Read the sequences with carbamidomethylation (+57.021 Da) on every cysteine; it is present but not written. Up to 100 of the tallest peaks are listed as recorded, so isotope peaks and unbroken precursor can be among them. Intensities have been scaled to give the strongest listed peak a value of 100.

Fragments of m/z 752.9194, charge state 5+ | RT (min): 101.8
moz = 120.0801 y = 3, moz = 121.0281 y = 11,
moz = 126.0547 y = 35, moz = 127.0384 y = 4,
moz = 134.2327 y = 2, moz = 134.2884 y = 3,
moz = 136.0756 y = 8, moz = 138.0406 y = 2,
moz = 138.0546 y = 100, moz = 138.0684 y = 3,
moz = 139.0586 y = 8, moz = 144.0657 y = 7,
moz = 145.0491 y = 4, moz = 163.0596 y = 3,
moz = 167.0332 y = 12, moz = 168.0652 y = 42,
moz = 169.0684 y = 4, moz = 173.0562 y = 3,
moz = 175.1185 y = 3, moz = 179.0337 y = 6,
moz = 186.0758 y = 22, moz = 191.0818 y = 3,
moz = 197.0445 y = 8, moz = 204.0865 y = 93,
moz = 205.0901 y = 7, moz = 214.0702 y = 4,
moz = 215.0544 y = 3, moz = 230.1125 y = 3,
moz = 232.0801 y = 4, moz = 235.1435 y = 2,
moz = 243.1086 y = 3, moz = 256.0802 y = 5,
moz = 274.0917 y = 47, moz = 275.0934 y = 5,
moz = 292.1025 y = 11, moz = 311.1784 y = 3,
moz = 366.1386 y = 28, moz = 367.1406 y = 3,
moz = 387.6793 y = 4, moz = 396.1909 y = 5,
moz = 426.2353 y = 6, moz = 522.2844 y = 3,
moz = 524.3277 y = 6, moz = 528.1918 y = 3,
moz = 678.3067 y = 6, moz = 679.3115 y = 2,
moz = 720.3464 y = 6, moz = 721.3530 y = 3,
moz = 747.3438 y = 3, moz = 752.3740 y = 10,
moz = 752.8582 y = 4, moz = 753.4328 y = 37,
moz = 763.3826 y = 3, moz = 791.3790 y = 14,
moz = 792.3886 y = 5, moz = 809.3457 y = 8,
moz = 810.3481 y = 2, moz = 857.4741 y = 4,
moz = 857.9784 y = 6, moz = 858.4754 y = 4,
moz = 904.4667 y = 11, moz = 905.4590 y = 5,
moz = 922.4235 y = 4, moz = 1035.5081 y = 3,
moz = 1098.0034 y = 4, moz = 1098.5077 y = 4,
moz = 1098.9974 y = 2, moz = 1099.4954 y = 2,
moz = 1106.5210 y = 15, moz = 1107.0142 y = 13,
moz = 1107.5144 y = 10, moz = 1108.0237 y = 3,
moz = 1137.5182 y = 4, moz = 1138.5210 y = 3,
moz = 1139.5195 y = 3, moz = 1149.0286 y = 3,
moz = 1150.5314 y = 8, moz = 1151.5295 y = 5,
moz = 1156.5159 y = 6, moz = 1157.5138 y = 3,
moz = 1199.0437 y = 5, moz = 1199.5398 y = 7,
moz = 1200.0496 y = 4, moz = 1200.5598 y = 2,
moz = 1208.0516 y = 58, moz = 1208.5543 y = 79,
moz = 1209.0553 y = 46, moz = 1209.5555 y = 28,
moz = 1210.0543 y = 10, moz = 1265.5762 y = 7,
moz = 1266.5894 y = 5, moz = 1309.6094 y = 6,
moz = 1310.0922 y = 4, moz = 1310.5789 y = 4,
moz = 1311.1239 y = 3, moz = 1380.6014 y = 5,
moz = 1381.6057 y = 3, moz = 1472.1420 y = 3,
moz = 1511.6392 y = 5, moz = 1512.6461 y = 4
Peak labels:
mz,ion
175.1185,y1
720.3464,b7
791.3790,b8
396.1909,b8++
904.4667,b9
1035.5081,b10
1150.5314,b11
747.3438,b15++
387.6793,b8-NH3++
763.3826,a8
138.0546,HexNAc fragment oxonium
144.0657,HexNAc fragment oxonium
168.0652,HexNAc-2H2O oxonium
186.0758,HexNAc-H2O oxonium
204.0865,HexNAc oxonium
274.0917,NeuAc-H2O oxonium
292.1025,NeuAc oxonium
366.1386,HexHexNAc oxonium
528.1918,Hex2HexNAc oxonium
1106.5210,Y0++
1208.0516,Y1++
1309.6094,Y2++
173.0562,internal-DG
230.1125,internal-GTA
243.1086,internal-AGN
136.0756,immonium Y
139.0586,HexNAc fragment oxonium isotope
169.0684,HexNAc-2H2O oxonium isotope
205.0901,HexNAc oxonium isotope
275.0934,NeuAc-H2O oxonium isotope
367.1406,HexHexNAc oxonium isotope
721.3530,b7 isotope
792.3886,b8 isotope
1107.0142,Y0++ isotope
1107.5144,Y0++ 2nd isotope
1108.0237,Y0++ 3rd isotope
1151.5295,b11 isotope
1208.5543,Y1++ isotope
1209.0553,Y1++ 2nd isotope
1209.5555,Y1++ 3rd isotope
Peptide call: YRGTAGNALMDGASQLMGEN[Glycan:HexNAc3Hex4NeuAc1]R (0.90)
Molecular formula: C148H242N34O75S2 | Monoisotopic mass: 3759.5609 Da | Intensity explained: 68% | Bonds covered: 7 of 20 | Protein: Fibrinogen beta chain (FGB, P02675) | Protein positions: 375-395 | Observed mass: 3759.561 Da | Residues whose order the peaks leave open: Y1-N7, G12-Q15, L16-N20

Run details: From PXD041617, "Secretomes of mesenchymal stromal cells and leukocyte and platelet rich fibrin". Source species: Homo sapiens. Sample conditions: material: L-PRF conditioned medium; extract: conditioned medium, 3 kDa ultrafiltration. Proteolytic enzyme: trypsin. Note that the data were acquired on LTQ Orbitrap Elite with HCD fragmentation.